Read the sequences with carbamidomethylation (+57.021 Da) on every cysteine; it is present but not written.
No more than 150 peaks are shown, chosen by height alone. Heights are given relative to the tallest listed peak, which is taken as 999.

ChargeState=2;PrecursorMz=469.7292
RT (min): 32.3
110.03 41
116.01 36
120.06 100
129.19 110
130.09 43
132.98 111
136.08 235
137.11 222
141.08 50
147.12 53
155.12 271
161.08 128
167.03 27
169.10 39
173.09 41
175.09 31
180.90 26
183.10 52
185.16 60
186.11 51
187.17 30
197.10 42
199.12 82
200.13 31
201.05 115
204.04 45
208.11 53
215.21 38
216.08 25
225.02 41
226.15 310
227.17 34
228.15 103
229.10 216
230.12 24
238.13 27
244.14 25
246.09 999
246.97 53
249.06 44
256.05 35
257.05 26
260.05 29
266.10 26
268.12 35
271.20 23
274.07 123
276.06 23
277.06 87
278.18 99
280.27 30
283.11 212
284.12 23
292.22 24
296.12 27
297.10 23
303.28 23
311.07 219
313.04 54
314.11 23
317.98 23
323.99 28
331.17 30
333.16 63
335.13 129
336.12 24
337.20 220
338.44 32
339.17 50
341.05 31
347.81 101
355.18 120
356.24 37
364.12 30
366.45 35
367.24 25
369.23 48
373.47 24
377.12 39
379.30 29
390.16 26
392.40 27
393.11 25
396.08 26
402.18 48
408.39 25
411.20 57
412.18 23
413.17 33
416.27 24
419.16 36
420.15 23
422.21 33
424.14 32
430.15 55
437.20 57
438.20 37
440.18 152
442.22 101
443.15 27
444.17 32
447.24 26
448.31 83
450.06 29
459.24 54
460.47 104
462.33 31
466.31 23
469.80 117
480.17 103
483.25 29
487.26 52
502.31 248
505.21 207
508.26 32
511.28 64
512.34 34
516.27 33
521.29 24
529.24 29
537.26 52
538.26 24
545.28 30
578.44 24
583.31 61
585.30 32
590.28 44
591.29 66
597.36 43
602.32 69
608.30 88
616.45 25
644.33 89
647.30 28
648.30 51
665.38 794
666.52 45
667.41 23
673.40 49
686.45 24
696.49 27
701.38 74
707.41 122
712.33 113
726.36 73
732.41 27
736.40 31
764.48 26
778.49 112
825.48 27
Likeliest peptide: CIYFEAK(+8.01)
ID confidence: 99%
Elemental formula: C37[13C]6H63N7[15N]2O12S
Calculated mass: 937.4459 Da
Explained intensity: 35%
Backbone bonds with an ion: 6 of 6
Protein's organism: Homo sapiens
Observed mass: 937.444 Da
Stretches of unproven order: none
Marked peaks: 246.09 = a2, 665.38 = y5, 226.15 = y2, 155.12 = y1, 502.31 = y4, 136.08 = imm Y, 337.20 = y3-H2O, 274.07 = b2, 355.18 = y3, 778.49 = y6, 132.98 = a1, 120.06 = imm F, 437.20 = b3, 666.52 = y5 M+1, 356.24 = y3 M+1, 419.16 = b3-H2O, 647.30 = y5-H2O

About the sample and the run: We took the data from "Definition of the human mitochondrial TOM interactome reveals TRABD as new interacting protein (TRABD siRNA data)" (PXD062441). The analysed material came from Homo sapiens. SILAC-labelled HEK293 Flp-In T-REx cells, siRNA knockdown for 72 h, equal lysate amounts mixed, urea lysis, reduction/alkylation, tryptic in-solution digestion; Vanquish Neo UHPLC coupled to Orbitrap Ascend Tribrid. Protease for the digest: trypsin. Fragment spectra were generated by HCD and measured on Orbitrap Ascend. Fragments were measured at unit resolution, so match them within 0.5 m/z.